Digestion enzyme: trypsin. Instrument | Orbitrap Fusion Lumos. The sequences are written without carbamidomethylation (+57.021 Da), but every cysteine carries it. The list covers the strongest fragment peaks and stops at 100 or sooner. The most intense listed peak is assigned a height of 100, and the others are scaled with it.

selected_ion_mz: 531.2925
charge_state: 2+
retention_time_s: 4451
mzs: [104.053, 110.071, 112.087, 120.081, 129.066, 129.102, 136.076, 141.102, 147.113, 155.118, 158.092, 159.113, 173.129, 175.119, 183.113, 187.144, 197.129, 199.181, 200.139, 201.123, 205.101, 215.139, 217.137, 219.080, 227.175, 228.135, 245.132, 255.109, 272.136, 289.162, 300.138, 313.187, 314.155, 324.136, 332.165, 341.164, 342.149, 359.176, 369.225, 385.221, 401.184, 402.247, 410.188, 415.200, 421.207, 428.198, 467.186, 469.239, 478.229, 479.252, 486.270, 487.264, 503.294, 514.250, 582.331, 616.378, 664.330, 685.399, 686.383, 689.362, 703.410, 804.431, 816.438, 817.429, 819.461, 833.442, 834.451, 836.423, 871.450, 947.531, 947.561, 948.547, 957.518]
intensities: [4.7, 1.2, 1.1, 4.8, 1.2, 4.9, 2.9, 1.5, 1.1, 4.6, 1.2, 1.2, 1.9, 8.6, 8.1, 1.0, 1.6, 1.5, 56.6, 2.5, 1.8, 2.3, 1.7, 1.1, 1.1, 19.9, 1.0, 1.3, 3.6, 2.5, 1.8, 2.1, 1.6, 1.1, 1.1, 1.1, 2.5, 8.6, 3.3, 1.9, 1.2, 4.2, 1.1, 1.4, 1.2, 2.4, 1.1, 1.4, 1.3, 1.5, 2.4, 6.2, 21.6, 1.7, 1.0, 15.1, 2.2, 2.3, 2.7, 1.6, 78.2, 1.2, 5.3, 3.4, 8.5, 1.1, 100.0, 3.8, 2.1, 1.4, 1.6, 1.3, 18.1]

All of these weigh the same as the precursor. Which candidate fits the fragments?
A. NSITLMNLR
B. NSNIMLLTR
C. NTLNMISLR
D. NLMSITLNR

Option D.

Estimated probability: 99%
Peak assignments:
- 104.05: immonium M
- 112.09: immonium R-17
- 158.09: y1-17
- 173.13: internal SI-28
- 175.12: y1
- 183.11: internal SI-18
- 187.14: internal IT-28
- 197.13: internal IT-18
- 200.14: a2
- 201.12: internal SI
- 215.14: internal IT
- 217.14: internal LM-28
- 219.08: internal MS
- 228.14: b2
- 245.13: internal LM
- 272.14: y2-17
- 289.16: y2
- 314.16: internal LMS-18
- 332.17: internal LMS
- 341.16: b3-18
- 342.15: b3-17
- 359.18: b3
- 385.22: y3-17
- 402.25: y3
- 428.20: b4-18
- 486.27: y4-17
- 503.29: y4
- 616.38: y5
- 685.40: y6-18
- 686.38: y6-17
- 703.41: y6
- 816.44: y7-18
- 817.43: y7-17
- 834.45: y7
- 947.53: y8